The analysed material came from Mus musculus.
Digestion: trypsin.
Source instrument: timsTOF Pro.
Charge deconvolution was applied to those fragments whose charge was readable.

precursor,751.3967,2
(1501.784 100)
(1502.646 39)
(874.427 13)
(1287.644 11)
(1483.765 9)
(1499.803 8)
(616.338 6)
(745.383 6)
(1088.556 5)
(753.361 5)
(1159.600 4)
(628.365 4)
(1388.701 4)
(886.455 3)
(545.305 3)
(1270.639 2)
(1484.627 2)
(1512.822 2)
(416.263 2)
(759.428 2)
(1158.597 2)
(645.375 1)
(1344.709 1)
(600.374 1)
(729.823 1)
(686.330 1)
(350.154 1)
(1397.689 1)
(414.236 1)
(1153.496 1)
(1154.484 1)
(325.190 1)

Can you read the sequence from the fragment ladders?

Precursor: m/z 751.3967; charge: 2+; neutral mass: 1500.779 Da.

y series read C-terminus first; origin at water plus a proton (19.018):
y 416.263: +397.245 = residues left unassigned
y 545.305: +129.042 = E
y 616.338: +71.033 = A
y 745.383: +129.045 = E
y 874.427: +129.044 = E
y 1088.556: +214.129 = possibly L/I + T (order not shown)
y 1159.600: +71.044 = A
y 1287.644: +128.044 = Q
y 1388.701: +101.057 = T
Intact peptide (MH+) less the final y ion: 113.09 = L/I

Take a proton (1.007) as the start and read the b series from the N-terminus:
b 414.236: +413.229 = residues left unassigned
b 628.365: +214.129 = possibly L/I + T (order not shown)
b 886.455: +258.090 = tentatively E + E

That gives LTQA{214.129}EEAE{397.245}; these steps do not settle the rest. L = Leu or Ile.

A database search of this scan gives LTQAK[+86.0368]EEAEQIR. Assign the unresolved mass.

214.129 Da is K[+86.0368], whose residues add up to 214.132.
397.245 Da is QIR, whose residues add up to 397.244.
Its calculated mass is 1500.778 Da, and the precursor gives 1500.779.

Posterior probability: 0.90
Assignments: 325.19 (b3-H2O); 414.24 (b4); 416.26 (y3); 545.31 (y4); 600.37 (a5); 616.34 (y5); 628.37 (b5); 686.33 (y11-NH3²⁺); 745.38 (y6); 874.43 (y7); 886.46 (b7); 1088.56 (y8); 1159.60 (y9); 1270.64 (y10-NH3); 1287.64 (y10); 1388.70 (y11); 1501.78 (precursor)